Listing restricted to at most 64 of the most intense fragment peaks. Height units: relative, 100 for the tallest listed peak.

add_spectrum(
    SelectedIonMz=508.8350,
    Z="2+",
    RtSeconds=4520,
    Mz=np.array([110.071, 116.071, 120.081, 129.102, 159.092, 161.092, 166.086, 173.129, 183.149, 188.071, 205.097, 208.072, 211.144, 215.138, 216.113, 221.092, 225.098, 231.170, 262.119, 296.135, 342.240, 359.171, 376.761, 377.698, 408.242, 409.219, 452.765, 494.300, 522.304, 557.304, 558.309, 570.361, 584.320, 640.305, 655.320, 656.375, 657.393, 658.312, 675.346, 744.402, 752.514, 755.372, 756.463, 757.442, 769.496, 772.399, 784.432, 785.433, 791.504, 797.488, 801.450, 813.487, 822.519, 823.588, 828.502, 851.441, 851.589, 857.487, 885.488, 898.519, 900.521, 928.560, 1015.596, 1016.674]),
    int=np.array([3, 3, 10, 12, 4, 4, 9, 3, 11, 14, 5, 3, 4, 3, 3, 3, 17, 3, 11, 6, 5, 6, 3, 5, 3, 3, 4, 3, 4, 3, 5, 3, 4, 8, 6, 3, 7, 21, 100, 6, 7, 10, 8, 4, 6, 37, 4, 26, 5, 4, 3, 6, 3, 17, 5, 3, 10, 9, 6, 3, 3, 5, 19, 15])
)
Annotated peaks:
y1 +F 166.086
b7 752.514
b7 2+ 376.761
b8 +V 851.589
a8 823.588
imm(F) 120.081
Match: VARKLALVF
Match probability: 55%
Precursor neutral mass: 1015.655 Da
Probable co-eluting peptide: KVGSVVSVGW [z=2] - y1 205.097, y2 262.119, b6 570.361, b7 657.393, b8 756.463, b9 813.487

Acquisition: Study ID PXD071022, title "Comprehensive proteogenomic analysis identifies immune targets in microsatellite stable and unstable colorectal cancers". The material is from Homo sapiens. Sample details: material: primary tumor tissue (colon); clinical group: colorectal adenocarcinoma; extract: HLA class I peptides (W6/32 immunoprecipitation). The spectra come from peptides that were not subjected to protease digestion. Tandem mass spectra were obtained on Orbitrap Ascend.